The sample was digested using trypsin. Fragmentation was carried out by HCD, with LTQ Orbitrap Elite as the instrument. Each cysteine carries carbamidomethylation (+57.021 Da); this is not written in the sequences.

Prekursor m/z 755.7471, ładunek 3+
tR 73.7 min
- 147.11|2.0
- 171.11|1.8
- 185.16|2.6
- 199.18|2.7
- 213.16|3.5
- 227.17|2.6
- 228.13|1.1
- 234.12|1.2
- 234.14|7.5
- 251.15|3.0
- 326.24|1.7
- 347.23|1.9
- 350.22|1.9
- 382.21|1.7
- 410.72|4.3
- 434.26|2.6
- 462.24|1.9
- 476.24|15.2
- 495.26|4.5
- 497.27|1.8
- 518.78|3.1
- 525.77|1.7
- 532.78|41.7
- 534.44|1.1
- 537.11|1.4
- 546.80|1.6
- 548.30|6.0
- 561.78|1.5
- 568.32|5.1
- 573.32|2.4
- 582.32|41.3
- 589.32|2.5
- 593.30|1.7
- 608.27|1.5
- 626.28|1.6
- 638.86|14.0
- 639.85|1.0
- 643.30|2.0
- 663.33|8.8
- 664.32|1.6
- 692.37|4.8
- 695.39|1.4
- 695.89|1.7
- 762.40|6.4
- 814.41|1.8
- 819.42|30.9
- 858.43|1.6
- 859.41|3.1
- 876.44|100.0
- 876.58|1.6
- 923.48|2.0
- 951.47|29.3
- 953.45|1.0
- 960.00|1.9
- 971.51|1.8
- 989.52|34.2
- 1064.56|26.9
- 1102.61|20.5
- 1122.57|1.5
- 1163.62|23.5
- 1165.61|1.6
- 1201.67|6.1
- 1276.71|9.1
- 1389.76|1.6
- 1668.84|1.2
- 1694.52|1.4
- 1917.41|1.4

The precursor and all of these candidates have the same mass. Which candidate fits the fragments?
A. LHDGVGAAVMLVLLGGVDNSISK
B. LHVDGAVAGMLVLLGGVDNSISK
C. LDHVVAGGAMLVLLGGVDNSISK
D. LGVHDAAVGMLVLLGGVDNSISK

It's B: LHVDGAVAGMLVLLGGVDNSISK.

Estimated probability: 0.99
Peak assignments: 147.11 y1 +K | 234.14 y2 +S | 347.23 y3 +I | 434.26 y4 +S | 548.30 y5 +N | 663.33 y6 +D | 762.40 y7 +V | 819.42 y8 +G | 876.44 y9 +G | 989.52 y10 +L | 495.26 y10++ | 1102.61 y11 +L | 1201.67 y12 +V | 251.15 b2 +LH | 350.22 b3 +V | 593.30 b6 +DGA | 692.37 b7 +V | 382.21 b8++ +A | 410.72 b9++ +G | 951.47 b10 +M | 476.24 b10++ | 1064.56 b11 +L | 532.78 b11++ | 1163.62 b12 +V | 582.32 b12++ | 1276.71 b13 +L | 638.86 b13++ | 695.39 b14++ +L | 960.00 b20++ | 858.43 y9-H2O | 859.41 y9-NH3 | 971.51 y10-H2O | 923.48 a10 | 171.11 internal AV | 185.16 internal LV-CO | 199.18 internal LL-CO | 213.16 internal LV | 227.17 internal LL | 228.13 internal GAV | 326.24 internal LVL | 695.89 b14++ isotope